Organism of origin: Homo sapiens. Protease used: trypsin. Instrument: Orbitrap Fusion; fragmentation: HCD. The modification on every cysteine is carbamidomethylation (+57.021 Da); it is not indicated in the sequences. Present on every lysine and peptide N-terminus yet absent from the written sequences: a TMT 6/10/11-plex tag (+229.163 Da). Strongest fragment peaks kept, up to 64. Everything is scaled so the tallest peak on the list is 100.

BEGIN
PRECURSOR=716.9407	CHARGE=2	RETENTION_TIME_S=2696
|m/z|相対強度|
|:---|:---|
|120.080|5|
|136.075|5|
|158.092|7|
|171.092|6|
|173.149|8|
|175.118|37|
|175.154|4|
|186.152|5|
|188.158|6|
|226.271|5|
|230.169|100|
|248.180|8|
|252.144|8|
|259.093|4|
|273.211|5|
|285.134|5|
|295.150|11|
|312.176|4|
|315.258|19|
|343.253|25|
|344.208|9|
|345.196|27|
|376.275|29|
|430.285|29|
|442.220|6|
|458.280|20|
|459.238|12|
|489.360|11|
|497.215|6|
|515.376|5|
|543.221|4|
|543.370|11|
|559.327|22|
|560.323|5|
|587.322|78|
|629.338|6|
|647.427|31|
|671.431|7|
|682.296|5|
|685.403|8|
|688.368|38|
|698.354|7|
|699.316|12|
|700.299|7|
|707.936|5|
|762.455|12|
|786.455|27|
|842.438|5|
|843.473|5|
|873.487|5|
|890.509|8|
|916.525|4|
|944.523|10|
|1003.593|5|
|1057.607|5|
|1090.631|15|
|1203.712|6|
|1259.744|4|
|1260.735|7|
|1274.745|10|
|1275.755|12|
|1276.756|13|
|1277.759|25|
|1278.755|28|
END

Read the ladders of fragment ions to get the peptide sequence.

The neutral mass is 1431.867 Da for the 2+ precursor at m/z 716.9407.

y series (read from the C-terminus; start 19.018, water plus a proton):
y1 376.275: +357.257 = K(+229.16)
y2 489.360: +113.085 = L/I
y4 647.427: +158.067 = possibly A + S, or G + T (order not shown)
y5 762.455: +115.028 = D
y6 890.509: +128.054 = Q
y7 1003.593: +113.084 = L/I
y8 1090.631: +87.038 = S
Remainder from the last y ion to MH+: 342.24 = L/I with the terminal +229.16

Starting from a proton (1.007), the b series reads from the N-terminus:
b1 343.253: +342.246 = L/I with the terminal +229.16
b2 430.285: +87.032 = S
b3 543.370: +113.085 = L/I
b4 671.431: +128.061 = Q
b5 786.455: +115.024 = D
b6 843.473: +57.018 = G
b7 944.523: +101.050 = T
b8 1057.607: +113.084 = L/I
Taking water and the last b ion from MH+ leaves 357.26 = K(+229.16)

Assigned peptide LSLQDGTLK, theoretical mass 1431.870 Da. The ladders do not distinguish L from I.

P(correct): 0.99
Fragment ions:
  230.169 whole tag
  315.258 a1
  343.253 b1
  376.275 y1
  430.285 b2
  489.360 y2
  515.376 a3
  543.370 b3
  647.427 y4
  671.431 b4
  707.936 prec-18(2+)
  762.455 y5
  786.455 b5
  843.473 b6
  873.487 y6-17
  890.509 y6
  916.525 a7
  944.523 b7
  1003.593 y7
  1057.607 b8
  1090.631 y8